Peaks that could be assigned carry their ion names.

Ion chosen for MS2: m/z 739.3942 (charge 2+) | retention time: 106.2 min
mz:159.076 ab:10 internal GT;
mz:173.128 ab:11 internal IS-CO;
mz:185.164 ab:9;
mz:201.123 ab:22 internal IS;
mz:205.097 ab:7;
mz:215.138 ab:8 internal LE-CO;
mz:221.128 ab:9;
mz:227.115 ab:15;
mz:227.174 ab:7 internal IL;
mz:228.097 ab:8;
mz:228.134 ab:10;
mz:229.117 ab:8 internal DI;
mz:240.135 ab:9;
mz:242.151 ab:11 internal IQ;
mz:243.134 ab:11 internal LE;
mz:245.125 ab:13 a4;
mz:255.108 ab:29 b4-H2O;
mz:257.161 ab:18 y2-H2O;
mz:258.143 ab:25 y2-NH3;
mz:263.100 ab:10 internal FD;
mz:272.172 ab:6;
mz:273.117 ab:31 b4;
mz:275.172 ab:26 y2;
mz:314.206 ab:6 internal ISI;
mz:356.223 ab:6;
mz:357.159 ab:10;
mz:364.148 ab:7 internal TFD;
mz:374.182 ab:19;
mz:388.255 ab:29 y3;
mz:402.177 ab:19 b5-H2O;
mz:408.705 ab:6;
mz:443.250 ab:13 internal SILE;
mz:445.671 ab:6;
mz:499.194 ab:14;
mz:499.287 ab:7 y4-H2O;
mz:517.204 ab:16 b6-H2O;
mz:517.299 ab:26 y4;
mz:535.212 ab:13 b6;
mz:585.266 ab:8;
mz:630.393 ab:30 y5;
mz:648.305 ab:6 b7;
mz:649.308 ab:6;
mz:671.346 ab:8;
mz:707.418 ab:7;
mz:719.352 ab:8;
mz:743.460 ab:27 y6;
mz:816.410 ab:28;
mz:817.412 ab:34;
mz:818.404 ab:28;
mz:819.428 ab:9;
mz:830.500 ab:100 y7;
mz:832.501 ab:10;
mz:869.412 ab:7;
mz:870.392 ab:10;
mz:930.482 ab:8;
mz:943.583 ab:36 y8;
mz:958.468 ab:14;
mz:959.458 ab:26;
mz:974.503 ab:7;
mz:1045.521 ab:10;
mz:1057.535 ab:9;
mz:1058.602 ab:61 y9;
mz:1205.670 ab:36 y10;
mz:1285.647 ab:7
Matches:
  GGGTFDISILEIQK - very strong, 99%
PTMs: none
Precursor error: -5.8 ppm
Share of listed intensity explained: 64%
Bonds covered: 9 of 13
Neutral mass: 1476.774 Da
Order taken from the database: G1-T4, Q13-K14

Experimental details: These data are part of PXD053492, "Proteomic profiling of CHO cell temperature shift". The specimen is from Cricetulus griseus. Conditions of this sample: strain: CHO-K1 (monoclonal antibody producing); material: cells; medium: SFM-II; treatment: temperature shift to 31 °C. Protease used: trypsin. The spectra come from Orbitrap Eclipse, and fragmentation was by HCD.